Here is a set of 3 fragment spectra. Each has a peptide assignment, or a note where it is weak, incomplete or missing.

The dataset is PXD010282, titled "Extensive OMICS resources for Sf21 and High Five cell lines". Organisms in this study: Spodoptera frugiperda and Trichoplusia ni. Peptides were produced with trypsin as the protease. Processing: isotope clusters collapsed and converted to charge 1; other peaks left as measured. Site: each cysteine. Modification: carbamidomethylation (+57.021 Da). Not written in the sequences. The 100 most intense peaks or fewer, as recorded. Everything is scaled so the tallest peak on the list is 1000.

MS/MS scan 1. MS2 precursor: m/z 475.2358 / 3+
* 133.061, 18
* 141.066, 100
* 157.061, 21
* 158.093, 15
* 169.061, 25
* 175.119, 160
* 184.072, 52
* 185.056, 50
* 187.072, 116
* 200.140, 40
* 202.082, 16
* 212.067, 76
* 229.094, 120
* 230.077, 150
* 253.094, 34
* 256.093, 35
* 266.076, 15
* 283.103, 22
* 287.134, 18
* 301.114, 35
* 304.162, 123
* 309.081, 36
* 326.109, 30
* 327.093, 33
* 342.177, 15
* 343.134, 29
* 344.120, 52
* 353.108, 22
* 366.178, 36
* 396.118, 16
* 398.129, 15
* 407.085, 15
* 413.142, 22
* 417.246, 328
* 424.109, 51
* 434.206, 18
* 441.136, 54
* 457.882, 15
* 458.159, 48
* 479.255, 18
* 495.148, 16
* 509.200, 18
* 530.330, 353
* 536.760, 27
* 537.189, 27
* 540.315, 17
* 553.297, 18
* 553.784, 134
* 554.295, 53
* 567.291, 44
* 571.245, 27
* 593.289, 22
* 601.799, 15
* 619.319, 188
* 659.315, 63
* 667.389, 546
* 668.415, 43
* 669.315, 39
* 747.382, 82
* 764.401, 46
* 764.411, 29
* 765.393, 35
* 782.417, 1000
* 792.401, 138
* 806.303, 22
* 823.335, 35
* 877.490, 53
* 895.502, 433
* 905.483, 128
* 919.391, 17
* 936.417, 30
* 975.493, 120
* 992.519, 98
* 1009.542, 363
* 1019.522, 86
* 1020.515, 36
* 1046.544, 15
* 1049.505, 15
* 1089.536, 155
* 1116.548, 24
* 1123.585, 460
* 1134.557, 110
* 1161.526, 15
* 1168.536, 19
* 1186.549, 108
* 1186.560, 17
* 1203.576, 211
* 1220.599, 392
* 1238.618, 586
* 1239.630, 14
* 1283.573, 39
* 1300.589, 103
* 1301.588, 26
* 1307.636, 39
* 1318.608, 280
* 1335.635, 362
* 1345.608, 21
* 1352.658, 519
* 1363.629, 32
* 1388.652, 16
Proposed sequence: AN(deam)NNNIDHLLER, probability 95%
PTMs: deamidation on N2; Backbone bonds with an ion: 11 of 11; Stretches of unproven order: none
Assigned peaks: 782.417 -> y6, 667.389 -> y5, 1352.658 -> y11, 1123.585 -> y9, 895.502 -> y7, 1220.599 -> y10-NH3, 1009.542 -> y8, 1335.635 -> y11-NH3, 530.330 -> y4, 417.246 -> y3, 619.319 -> y10++, 175.119 -> y1, 230.077 -> internal N(deam)N, 553.784 -> y9-NH3++, 304.162 -> y2, 229.094 -> internal NN, 187.072 -> b2, 992.519 -> y8-NH3, 877.490 -> y7-H2O, 344.120 -> internal N(deam)NN, 764.401 -> y6-H2O, 366.178 -> internal IDH, 301.114 -> b3, 765.393 -> y6-NH3, 253.094 -> internal DH, 343.134 -> internal NNN, 169.061 -> b2-H2O, 283.103 -> b3-H2O, 287.134 -> y2-NH3, 553.297 -> y9-H2O++, 202.082 -> internal N(deam)N-CO, 342.177 -> internal NNI, 158.093 -> y1-NH3, 398.129 -> b4-NH3

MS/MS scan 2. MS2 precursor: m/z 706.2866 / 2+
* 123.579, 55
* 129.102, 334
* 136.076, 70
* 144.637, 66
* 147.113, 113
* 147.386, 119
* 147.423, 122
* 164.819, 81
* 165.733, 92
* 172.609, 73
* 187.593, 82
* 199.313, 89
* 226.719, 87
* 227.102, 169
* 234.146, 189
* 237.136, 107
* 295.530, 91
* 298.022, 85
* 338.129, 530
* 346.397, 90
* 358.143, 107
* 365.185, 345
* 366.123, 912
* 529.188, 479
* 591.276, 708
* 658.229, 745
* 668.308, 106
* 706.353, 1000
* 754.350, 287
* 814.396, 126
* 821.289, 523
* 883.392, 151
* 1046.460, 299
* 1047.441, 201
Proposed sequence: MN(-nh3)HYEYPEMSK, probability 70%
Assigned peaks: 366.123 -> b3, 658.229 -> b5, 591.276 -> y5, 338.129 -> a3, 821.289 -> b6, 529.188 -> b4, 365.185 -> y3, 129.102 -> y1-H2O, 1046.460 -> y8, 754.350 -> y6, 234.146 -> y2, 227.102 -> internal PE, 883.392 -> y7, 147.113 -> y1, 358.143 -> internal PEM, 136.076 -> imm Y

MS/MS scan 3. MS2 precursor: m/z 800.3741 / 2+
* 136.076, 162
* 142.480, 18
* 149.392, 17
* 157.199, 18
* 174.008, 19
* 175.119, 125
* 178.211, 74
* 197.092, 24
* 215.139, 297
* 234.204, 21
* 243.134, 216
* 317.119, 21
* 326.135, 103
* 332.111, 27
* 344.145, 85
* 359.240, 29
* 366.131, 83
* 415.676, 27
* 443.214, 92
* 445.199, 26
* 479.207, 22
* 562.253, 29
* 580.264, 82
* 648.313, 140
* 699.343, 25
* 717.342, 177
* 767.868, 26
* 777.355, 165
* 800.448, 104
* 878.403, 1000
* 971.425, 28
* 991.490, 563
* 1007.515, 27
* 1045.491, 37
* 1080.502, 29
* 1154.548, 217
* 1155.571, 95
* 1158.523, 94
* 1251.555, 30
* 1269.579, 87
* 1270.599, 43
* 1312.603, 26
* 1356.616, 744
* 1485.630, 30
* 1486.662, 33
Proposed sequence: LESDYITECEALR as its M+1 isotope, probability 99%
PTMs: only the fixed ones; Backbone bonds with an ion: 9 of 12; Protein: Uncharacterized protein LOC113503122 (LOC113503122, A0A7E5WK74); Stretches of unproven order: L1-E2, C9-E10, A11-L12
Assigned peaks: 878.403 -> y7, 1356.616 -> y11, 991.490 -> y8, 215.139 -> a2, 1154.548 -> y9, 243.134 -> b2, 777.355 -> y6, 136.076 -> imm Y, 648.313 -> y5, 175.119 -> y1, 1269.579 -> y10, 366.131 -> internal SDY, 359.240 -> y3, 332.111 -> internal ESD